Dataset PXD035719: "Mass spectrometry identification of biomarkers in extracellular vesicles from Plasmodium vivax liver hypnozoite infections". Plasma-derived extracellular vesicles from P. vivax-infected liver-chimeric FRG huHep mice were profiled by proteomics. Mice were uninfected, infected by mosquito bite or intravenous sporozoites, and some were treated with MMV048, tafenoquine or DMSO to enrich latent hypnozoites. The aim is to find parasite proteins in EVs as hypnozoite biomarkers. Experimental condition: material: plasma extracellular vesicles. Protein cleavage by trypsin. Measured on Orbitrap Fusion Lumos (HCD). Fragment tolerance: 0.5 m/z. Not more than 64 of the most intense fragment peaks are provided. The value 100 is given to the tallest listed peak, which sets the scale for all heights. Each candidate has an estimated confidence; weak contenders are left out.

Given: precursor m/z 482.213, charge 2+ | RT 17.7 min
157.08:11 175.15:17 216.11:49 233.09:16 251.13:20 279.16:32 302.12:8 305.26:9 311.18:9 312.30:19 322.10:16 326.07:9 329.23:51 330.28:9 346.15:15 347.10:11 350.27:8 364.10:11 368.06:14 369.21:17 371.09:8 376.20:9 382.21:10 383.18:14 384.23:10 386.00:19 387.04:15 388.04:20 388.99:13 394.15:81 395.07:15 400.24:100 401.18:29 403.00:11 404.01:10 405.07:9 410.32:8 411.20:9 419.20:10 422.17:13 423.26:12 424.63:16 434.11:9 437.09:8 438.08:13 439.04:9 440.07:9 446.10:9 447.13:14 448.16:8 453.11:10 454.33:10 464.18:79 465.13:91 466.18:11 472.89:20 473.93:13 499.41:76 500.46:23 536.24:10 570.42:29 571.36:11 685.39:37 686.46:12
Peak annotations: 175.15 y1, 329.23 y3, 400.24 y4, 499.41 y5, 570.42 y6, 685.39 y7, 279.16 b2, 394.15 b3, 465.13 b4, 311.18 y3-H2O, 376.20 b3-H2O, 447.13 b4-H2O, 251.13 a2, 395.07 b3 isotope, 401.18 y4 isotope, 466.18 b4 isotope, 500.46 y5 isotope, 571.36 y6 isotope, 686.46 y7 isotope
Proposed peptides: {"M(+31.99)DDAVAPGR": "strong"}
Share of listed intensity explained: 51%; Neutral mass: 962.411 Da; Order taken from the database: M1-D2, P7-G8